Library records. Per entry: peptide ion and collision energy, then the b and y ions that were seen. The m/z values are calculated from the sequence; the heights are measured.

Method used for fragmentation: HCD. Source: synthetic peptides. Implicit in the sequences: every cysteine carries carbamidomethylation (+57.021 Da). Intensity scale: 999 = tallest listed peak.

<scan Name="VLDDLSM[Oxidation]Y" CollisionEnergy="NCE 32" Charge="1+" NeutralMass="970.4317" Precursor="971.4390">
<mz>182.081 213.160 328.187 329.117 416.149 443.214 529.233 556.298 643.330 790.365</mz>
<y>30 450 290 589 529 999 90 160 140 60</y>
<annotation>"y1" "b2" "b3" "y2" "y3" "b4" "y4" "b5" "b6" "b7"</annotation>
</scan>

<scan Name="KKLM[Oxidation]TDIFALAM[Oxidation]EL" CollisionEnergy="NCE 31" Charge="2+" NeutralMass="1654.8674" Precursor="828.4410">
<mz>132.102 257.197 261.145 370.281 408.180 479.217 497.276 517.317 532.794 589.336 592.301 618.364 624.855 663.338 698.372 733.391 762.894 810.407 846.475 993.544 1064.581 1177.665 1248.702 1395.737</mz>
<y>90 130 190 110 999 400 70 80 599 649 140 70 899 130 420 220 260 80 320 300 659 629 629 100</y>
<annotation>"y1" "b2" "y2" "b3" "y3" "y4" "b8^2+" "b4" "b9^2+" "b10^2+" "y5" "b5" "b11^2+" "y6" "b12^2+" "b6" "b13^2+" "y7" "b7" "b8" "b9" "b10" "b11" "b12"</annotation>
</scan>

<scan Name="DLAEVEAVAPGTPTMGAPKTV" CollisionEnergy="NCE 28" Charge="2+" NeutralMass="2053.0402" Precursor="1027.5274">
<mz>229.118 300.155 347.229 429.198 444.282 515.319 528.266 572.340 657.309 703.381 728.346 827.415 898.452 901.481 995.504 1002.529 1059.550 1156.603 1227.640 1326.709 1397.746 1526.788</mz>
<y>90 200 20 290 200 20 190 60 140 80 340 170 110 200 30 20 30 999 470 120 50 40</y>
<annotation>"b2" "b3" "y3" "b4" "y4" "y5" "b5" "y6" "b6" "y7" "b7" "b8" "b9" "y9" "b10" "y10" "y11" "y12" "y13" "y14" "y15" "y16"</annotation>
</scan>

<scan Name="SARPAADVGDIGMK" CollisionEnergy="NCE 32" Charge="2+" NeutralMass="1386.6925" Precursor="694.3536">
<mz>147.113 278.153 315.178 335.175 448.259 470.728 537.268 555.781 620.307 669.331 719.376 825.421 834.403 940.448 1053.532 1073.530 1110.554 1241.594</mz>
<y>333 166 166 400 533 100 67 67 33 366 166 67 33 999 100 166 466 166</y>
<annotation>"y1" "y2" "b3" "y3" "y4" "b10^2+" "y11^2+" "b12^2+" "y6" "b7" "y7" "b9" "y8" "b10" "b11" "y11" "b12" "b13"</annotation>
</scan>

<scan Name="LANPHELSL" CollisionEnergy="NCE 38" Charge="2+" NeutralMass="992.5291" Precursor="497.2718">
<mz>110.071 132.102 185.128 219.134 299.171 331.666 396.224 461.261 533.283 598.320 662.326 695.372 775.410 809.415 862.442 880.452</mz>
<y>509 869 999 769 220 50 40 20 210 629 619 559 100 40 50 110</y>
<annotation>"imm(H)" "y1" "b2" "y2" "b3" "b6^2+" "b4" "y4" "b5" "y5" "b6" "y6" "b7" "y7" "b8" "y8"</annotation>
</scan>

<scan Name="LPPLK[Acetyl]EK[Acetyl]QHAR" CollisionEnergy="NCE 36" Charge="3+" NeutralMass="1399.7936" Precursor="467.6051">
<mz>175.119 192.111 211.144 246.156 308.197 341.193 383.215 405.714 490.767 511.274 547.309 595.836 644.362 681.379 810.422 980.527 1093.611 1190.664</mz>
<y>999 60 340 310 30 50 500 50 569 380 470 989 150 559 859 889 350 70</y>
<annotation>"y1" "y3^2+" "b2" "y2" "b3" "y5^2+" "y3" "y6^2+" "y7^2+" "y4" "y8^2+" "y9^2+" "y10^2+" "y5" "y6" "y7" "y8" "y9"</annotation>
</scan>

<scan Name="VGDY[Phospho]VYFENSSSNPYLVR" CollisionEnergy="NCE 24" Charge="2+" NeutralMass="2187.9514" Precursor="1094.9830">
<mz>175.119 272.124 274.187 387.271 515.154 550.335 614.222 647.388 761.430 777.286 848.462 924.354 935.495 959.425 1022.527 1045.449 1053.396 1136.569 1167.439 1254.471 1265.612 1412.680 1542.578 1575.744 1674.812 1915.779</mz>
<y>340 20 310 220 579 50 719 999 240 559 250 360 330 20 430 40 290 689 140 100 779 759 140 509 90 20</y>
<annotation>"y1" "b3" "y2" "y3" "b4" "y4" "b5" "y5" "y6" "b6" "y7" "b7" "y8" "y15^2+" "y9" "y17^2+" "b8" "y10" "b9" "b10" "y11" "y12" "b13" "y13" "y14" "b16"</annotation>
</scan>

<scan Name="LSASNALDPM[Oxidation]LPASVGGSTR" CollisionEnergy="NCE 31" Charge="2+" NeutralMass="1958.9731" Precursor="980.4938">
<mz>175.119 201.123 359.193 473.235 477.242 544.273 576.310 594.806 657.357 663.342 734.379 772.384 831.432 944.516 1016.472 1091.551 1188.604 1303.631 1416.715 1487.752</mz>
<y>30 30 20 40 190 120 60 90 40 70 40 70 719 140 10 20 999 240 120 60</y>
<annotation>"y1" "b2" "b4" "b5" "y5" "b6" "y6" "y12^2+" "b7" "y7" "y8" "b8" "y9" "y10" "b10" "y11" "y12" "y13" "y14" "y15"</annotation>
</scan>

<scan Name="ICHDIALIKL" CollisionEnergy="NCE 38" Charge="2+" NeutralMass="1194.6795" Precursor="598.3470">
<mz>132.102 260.197 274.122 373.281 411.181 461.790 526.208 541.805 557.402 639.292 670.486 710.329 785.513 823.413 922.572 936.497</mz>
<y>60 529 50 50 130 30 609 20 30 310 20 999 30 320 30 30</y>
<annotation>"y1" "y2" "b2" "y3" "b3" "y8^2+" "b4" "y9^2+" "y5" "b5" "y6" "b6" "y7" "b7" "y8" "b8"</annotation>
</scan>